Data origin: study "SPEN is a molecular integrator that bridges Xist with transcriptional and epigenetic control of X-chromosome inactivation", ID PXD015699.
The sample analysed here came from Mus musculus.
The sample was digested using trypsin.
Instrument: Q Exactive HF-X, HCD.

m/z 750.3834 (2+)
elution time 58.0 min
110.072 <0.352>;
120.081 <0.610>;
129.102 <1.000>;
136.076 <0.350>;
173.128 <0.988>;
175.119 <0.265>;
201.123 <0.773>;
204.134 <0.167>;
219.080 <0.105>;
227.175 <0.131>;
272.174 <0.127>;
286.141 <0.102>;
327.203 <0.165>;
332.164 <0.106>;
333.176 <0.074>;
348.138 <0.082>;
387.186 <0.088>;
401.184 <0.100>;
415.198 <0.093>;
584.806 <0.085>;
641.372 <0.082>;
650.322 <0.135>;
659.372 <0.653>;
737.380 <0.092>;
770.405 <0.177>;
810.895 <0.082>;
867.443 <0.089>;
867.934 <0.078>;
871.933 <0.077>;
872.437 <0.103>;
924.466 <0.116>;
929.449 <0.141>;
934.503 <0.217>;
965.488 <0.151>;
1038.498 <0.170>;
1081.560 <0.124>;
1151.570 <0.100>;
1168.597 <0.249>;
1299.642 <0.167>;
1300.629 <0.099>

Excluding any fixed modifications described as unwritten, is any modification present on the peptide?
The answer is no.

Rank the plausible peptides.
1. SIMSFFQPTKEGK | near certain

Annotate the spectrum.
204.134: y2+
333.176: y3+
659.372: y6+
934.503: y8+
1081.560: y9+
1168.597: y10+
584.806: y10++
1299.642: y11+
650.322: y11++
201.123: b2+
332.164: b3+
129.102: y1-H2O+
770.405: y7-NH3+
1151.570: y10-NH3+
401.184: b4-H2O+
173.128: a2+
219.080: int(MS)
327.203: int(PTK)
120.081: Imm-F